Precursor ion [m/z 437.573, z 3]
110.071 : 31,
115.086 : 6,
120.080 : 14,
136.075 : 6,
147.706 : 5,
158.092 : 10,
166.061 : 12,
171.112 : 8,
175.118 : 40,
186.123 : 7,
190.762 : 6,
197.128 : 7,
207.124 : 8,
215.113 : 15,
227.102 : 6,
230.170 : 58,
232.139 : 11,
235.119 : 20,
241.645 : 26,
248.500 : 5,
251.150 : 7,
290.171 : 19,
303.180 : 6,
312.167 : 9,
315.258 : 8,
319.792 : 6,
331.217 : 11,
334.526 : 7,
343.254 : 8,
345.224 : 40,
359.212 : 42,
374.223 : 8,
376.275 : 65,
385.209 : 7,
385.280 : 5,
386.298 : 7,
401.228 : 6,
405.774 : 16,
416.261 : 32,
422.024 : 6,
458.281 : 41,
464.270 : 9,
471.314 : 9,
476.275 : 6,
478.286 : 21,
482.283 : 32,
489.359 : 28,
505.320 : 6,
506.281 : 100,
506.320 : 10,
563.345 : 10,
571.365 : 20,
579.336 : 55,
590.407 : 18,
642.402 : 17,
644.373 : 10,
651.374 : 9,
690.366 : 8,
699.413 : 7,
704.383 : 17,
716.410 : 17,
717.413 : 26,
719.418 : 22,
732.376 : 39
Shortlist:
  [TMT6plex]-EFPEPHLGR (99%)
Bonds covered: 7 of 8
Taxon: Felis catus
Annotated peaks: 506.281 -> b2; 230.170 -> tag ion; 579.336 -> y5; 359.212 -> b1; 345.224 -> y3; 175.118 -> y1; 732.376 -> b4; 482.283 -> y4; 110.071 -> imm. H; 241.645 -> y4++; 478.286 -> a2; 235.119 -> int PH; 290.171 -> y5++; 704.383 -> a4; 215.113 -> y2-NH3; 120.080 -> imm. F; 232.139 -> y2; 331.217 -> a1; 158.092 -> y1-NH3; 464.270 -> y4-H2O; 171.112 -> int LG; 207.124 -> int PH-CO; 690.366 -> y6-H2O; 251.150 -> int HL; 227.102 -> int PE

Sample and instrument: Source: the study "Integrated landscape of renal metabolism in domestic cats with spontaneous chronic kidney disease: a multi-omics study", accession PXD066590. Origin (species): Felis catus. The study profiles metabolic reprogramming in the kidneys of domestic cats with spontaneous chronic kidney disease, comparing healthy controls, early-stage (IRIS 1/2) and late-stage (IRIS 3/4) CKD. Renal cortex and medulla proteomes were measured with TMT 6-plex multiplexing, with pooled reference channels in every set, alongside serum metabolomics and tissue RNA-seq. Sample conditions: material: kidney medulla. The proteins were cleaved with trypsin. Run on Orbitrap Fusion Lumos.